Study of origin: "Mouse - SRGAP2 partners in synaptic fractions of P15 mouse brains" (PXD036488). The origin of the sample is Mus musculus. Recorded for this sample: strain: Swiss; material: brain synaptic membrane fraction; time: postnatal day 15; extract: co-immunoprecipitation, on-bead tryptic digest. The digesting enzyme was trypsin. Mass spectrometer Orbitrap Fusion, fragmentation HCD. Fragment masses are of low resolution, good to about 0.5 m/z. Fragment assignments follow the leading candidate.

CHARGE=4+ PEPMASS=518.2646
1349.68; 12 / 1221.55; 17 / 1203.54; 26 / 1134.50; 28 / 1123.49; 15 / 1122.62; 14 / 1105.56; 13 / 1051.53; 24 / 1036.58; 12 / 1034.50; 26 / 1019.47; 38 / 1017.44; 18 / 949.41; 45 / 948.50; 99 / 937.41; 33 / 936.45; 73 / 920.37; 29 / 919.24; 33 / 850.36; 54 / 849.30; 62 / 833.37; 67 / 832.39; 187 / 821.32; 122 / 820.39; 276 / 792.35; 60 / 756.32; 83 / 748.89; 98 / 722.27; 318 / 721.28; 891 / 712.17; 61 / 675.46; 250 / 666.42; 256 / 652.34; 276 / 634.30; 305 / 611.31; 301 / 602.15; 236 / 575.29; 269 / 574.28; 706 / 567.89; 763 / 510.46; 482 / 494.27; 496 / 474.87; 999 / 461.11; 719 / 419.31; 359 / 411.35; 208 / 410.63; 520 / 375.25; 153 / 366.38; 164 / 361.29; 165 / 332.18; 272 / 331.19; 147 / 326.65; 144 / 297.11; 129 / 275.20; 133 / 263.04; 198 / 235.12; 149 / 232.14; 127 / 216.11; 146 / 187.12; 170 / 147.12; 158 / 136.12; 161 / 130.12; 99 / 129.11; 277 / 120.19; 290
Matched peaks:
147.12 → y1
332.18 → y3
461.11 → y4
574.28 → y5
721.28 → y6
361.29 → y6++
849.30 → y7
936.45 → y8
1051.53 → y9
1122.62 → y10
652.34 → b6
326.65 → b6++
375.25 → b7++
820.39 → b8
410.63 → b8++
948.50 → b9
474.87 → b9++
1019.47 → b10
510.46 → b10++
1134.50 → b11
567.89 → b11++
1221.55 → b12
611.31 → b12++
1349.68 → b13
675.46 → b13++
748.89 → b14++
129.11 → y1-H2O
832.39 → y7-NH3
1034.50 → y9-NH3
634.30 → b6-H2O
1203.54 → b12-H2O
666.42 → b13-H2O++
792.35 → a8
575.29 → y5 13C
722.27 → y6 13C
821.32 → b8 13C
833.37 → y7-NH3 13C
937.41 → y8 13C
949.41 → b9 13C
Ranking:
- THRGLSPAQADSQFLENAK (prob. 99%)
PTMs: none
Formula: C88H140N28O30
Mass error: +0.1 ppm
Backbone bonds with an ion: 12 of 18
Protein: Band 4.1-like protein 2 (Epb41l2, O70318)
Protein positions: 374-392